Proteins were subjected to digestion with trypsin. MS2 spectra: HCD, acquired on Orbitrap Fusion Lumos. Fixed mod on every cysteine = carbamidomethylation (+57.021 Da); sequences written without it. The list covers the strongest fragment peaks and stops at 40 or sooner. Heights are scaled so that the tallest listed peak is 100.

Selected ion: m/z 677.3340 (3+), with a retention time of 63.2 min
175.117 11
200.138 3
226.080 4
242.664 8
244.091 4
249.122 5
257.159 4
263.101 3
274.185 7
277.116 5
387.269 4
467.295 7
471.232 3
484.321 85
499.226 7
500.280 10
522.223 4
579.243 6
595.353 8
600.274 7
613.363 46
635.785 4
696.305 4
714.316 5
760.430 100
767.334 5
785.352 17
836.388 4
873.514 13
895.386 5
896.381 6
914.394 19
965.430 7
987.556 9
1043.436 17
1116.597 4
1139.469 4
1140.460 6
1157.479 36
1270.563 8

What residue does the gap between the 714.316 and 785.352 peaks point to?
The step is 71.036; alanine (A) has residue mass 71.037 and matches it.

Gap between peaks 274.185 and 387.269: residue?
The separation is 113.084, consistent with leucine or isoleucine (L/I) at residue mass 113.084.

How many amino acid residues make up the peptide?
Number of residues: 17.

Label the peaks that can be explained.
y1 = 175.12; y4²⁺ = 242.66; int(Q[+0.9840]N) = 244.09; int(FE-CO) = 249.12; y2-NH3 = 257.16; b2 = 263.10; y2 = 274.19; int(FE) = 277.12; y3 = 387.27; y4-NH3 = 467.30; a4 = 471.23; y4 = 484.32; b4 = 499.23; b9²⁺ = 522.22; b10²⁺ = 579.24; y5-H2O = 595.35; b5 = 600.27; y5 = 613.36; b11²⁺ = 635.79; b6-H2O = 696.31; b6 = 714.32; y6 = 760.43; b7 = 785.35; y7 = 873.51; b8-H2O = 896.38; b8 = 914.39; y8 = 987.56; b9 = 1043.44; y9 = 1116.60; b10-H2O = 1139.47; b10-NH3 = 1140.46; b10 = 1157.48; b11 = 1270.56

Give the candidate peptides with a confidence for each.
FDVHTNAEQ[+0.9840]NLFEPIVR
Certainty: 99%

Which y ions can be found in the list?
y1, y2, y3, y4, y5, y6, y7, y8 and y9.

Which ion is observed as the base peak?
The ion y6 accounts for m/z 760.430: the last 6 residues (FEPIVR), charge 1+.

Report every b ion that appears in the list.
b2, b4, b5, b6, b7, b8, b9, b10 and b11.